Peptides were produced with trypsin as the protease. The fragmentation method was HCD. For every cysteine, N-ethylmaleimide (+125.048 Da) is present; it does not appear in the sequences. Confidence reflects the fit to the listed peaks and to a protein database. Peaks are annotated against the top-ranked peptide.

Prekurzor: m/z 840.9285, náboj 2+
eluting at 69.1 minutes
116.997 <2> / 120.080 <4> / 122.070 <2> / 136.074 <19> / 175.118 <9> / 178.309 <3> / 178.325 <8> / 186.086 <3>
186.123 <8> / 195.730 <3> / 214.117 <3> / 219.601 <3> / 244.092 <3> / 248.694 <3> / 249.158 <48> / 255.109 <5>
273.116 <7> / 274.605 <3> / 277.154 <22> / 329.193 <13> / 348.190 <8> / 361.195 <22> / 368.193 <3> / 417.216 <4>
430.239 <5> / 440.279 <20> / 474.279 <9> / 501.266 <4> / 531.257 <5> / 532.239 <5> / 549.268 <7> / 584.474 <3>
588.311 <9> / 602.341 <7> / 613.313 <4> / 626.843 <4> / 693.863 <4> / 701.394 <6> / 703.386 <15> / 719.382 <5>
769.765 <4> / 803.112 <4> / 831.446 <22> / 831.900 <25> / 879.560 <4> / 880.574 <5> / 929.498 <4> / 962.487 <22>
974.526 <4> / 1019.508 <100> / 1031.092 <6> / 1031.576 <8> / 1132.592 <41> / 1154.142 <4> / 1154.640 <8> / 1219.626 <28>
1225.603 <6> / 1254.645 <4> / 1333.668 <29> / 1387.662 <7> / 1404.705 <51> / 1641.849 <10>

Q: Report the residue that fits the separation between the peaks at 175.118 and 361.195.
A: The spacing comes out at 186.077. That corresponds to tryptophan (W), residue mass 186.079.

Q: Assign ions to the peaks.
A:
mz,ion
175.118,y1 +R
361.195,y2 +W
474.279,y3 +I
602.341,y4 +Q
703.386,y5 +T
831.446,y6 +Q
962.487,y7 +M
1019.508,y8 +G
1132.592,y9 +L
1219.626,y10 +S
1333.668,y11 +N
1404.705,y12 +A
277.154,b2 +YI
348.190,b3 +A
549.268,b5 +NS
719.382,b7 +LG
1387.662,y12-17
531.257,b5-18
532.239,b5-17
249.158,a2
186.086,int(AN)
255.109,int(ANS-18)
273.116,int(ANS)
136.074,immonium Y

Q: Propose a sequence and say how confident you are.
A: YIANSLGMQTQIWR - 99%

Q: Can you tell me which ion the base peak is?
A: The peak at m/z 1019.508 comes from y8, that is, the last 8 residues (GMQTQIWR), charge 1+.

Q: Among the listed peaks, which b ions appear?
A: b2, b3, b5 and b7.

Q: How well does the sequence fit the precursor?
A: We calculate m/z 840.9300, so the error is -1.7 ppm.